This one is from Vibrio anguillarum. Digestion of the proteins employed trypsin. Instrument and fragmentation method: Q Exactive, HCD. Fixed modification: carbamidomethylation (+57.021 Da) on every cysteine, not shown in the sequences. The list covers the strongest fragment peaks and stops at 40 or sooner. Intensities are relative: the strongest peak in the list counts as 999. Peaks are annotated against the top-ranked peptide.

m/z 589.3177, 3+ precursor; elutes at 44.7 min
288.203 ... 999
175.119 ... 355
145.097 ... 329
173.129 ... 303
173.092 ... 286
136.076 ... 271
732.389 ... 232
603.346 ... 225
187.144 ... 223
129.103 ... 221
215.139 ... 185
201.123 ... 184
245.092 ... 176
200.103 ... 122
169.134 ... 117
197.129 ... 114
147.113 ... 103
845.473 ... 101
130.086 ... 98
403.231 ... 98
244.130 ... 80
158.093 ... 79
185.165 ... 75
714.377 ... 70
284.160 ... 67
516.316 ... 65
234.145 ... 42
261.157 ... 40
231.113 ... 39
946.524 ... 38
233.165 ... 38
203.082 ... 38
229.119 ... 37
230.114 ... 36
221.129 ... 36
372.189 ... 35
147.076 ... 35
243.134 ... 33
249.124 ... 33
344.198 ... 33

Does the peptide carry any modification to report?
None to report.

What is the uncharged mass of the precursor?
It is 1764.931 Da, since (m/z − 1.00728) × 3 gives that value.

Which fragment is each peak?
175.119 [y1 +R], 288.203 [y2 +L], 403.231 [y3 +D], 516.316 [y4 +L], 603.346 [y5 +S], 732.389 [y6 +E], 845.473 [y7 +I], 946.524 [y8 +T], 173.092 [b2 +TA], 244.130 [b3 +A], 372.189 [b4 +Q], 158.093 [y1-NH3], 714.377 [y6-H2O], 145.097 [a2], 173.129 [SL-CO internal], 187.144 [TL-CO internal], 197.129 [TL-H2O internal], 200.103 [AQ internal], 201.123 [SL internal], 215.139 [TL internal], 221.129 [FT-CO internal], 229.119 [LD internal], 231.113 [FT-H2O internal], 243.134 [IE internal], 249.124 [FT internal]

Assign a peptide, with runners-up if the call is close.
* TAAQSTLFTIESLDLR (prob. 0.99)

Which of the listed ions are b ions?
b2, b3 and b4.